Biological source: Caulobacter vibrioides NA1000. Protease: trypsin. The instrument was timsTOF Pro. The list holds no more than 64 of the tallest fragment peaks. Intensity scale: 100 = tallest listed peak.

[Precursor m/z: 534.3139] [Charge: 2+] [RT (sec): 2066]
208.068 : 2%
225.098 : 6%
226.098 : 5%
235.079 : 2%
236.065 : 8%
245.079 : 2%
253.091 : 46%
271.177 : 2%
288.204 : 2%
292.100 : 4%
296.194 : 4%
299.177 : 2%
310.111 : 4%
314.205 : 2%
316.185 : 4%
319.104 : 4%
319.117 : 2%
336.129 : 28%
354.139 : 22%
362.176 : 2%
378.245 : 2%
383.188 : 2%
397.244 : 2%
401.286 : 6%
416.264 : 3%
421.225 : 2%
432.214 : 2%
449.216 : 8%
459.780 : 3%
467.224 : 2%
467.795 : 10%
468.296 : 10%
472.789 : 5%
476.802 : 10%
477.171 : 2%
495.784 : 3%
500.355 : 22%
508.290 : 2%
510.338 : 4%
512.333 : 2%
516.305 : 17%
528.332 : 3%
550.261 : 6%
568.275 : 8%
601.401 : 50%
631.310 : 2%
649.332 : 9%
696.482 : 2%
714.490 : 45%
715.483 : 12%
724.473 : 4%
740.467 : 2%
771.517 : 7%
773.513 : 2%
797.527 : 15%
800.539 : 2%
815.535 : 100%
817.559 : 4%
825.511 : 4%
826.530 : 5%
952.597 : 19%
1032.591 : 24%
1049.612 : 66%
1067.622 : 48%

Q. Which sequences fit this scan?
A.
1) DHTLTVLLR: 0.99

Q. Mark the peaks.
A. 225.098 = a2 | 235.079 = b2-H2O | 253.091 = b2 | 271.177 = y2-NH3 | 288.204 = y2 | 314.205 = LTV internal | 316.185 = TLT internal | 336.129 = b3-H2O | 354.139 = b3 | 401.286 = y3 | 449.216 = b4-H2O | 467.224 = b4 | 467.795 = y8-H2O++ | 468.296 = y8-NH3++ | 476.802 = y8++ | 500.355 = y4 | 550.261 = b5-H2O | 568.275 = b5 | 601.401 = y5 | 649.332 = b6-H2O | 696.482 = y6-H2O | 714.490 = y6 | 797.527 = y7-H2O | 815.535 = y7 | 952.597 = y8 | 1067.622 = precursor

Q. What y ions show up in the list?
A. y2, y3, y4, y5, y6, y7 and y8.

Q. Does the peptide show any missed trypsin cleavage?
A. No missed sites.

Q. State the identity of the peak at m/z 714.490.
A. The identity of the m/z 714.490 peak is y6: the last 6 residues (LTVLLR), charge 1+.

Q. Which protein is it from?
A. Polyprenyl-phosphate beta-D-glucosyltransferase (CCNA_02983, A0A0H3CC09), residues 66 to 74.